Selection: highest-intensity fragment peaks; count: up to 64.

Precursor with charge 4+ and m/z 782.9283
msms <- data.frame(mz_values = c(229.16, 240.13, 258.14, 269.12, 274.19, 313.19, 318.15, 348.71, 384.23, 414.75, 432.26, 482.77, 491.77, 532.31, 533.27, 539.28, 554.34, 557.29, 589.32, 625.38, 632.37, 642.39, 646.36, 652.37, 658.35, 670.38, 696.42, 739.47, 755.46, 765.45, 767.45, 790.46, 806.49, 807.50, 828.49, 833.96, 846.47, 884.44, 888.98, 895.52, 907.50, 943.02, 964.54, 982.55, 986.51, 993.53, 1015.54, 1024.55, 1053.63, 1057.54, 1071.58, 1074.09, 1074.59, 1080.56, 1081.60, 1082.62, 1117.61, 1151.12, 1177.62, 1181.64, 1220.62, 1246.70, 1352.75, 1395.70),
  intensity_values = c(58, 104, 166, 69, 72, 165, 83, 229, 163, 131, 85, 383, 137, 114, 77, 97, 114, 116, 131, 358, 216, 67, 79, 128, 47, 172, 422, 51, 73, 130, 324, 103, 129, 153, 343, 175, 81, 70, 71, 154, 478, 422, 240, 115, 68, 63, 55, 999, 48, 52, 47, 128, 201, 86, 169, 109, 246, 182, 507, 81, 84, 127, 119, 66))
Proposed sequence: RLAAAAAAAQSVYAFSARPLAGGEPVSLGSLR
Estimated confidence: confident, 99%
Modifications: none | Elemental formula: C138H226N42O41 | Calculated mass: 3127.6891 Da | Mass error: -1.6 ppm | Intensity explained: 71% | Backbone bonds with an ion: 16 of 31 | Protein's organism: Homo sapiens | Precursor neutral mass: 3127.684 Da | Residues the ladder does not order: R1-A6, A17-R18, P19-A21, G22-E24, P25-V26, S27-L28, G29-R32
Matched peaks:
- 1024.55: y20²⁺
- 907.50: y18²⁺
- 943.02: y19²⁺
- 696.42: b8
- 482.77: b11-H2O²⁺
- 625.38: b7
- 828.49: y8
- 767.45: b9
- 1117.61: y22²⁺
- 964.54: b11-H2O
- 348.71: b8²⁺
- 632.37: y6
- 1074.59: y21²⁺ iso1
- 1151.12: b24²⁺
- 833.96: y17²⁺
- 1081.60: b12
- 258.14: int SLG
- 313.19: b7²⁺
- 384.23: b9²⁺
- 895.52: b10
- 491.77: b11²⁺
- 414.75: y8²⁺
- 1074.09: y21²⁺
- 1352.75: y14
- 982.55: b11
- 554.34: b6
- 532.31: b12-H2O²⁺
- 240.13: int SLG-H2O
- 790.46: y16²⁺
- 432.26: y4
- 1181.64: y23²⁺
- 888.98: b18²⁺
- 1015.54: y20-H2O²⁺
- 1071.58: y11

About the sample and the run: This sample is of Homo sapiens origin. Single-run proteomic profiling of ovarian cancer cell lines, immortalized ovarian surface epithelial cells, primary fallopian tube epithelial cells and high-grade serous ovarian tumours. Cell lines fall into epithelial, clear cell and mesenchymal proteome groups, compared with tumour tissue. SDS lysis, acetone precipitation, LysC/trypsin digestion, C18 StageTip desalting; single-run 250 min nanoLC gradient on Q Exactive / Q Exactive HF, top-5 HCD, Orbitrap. These are HCD spectra.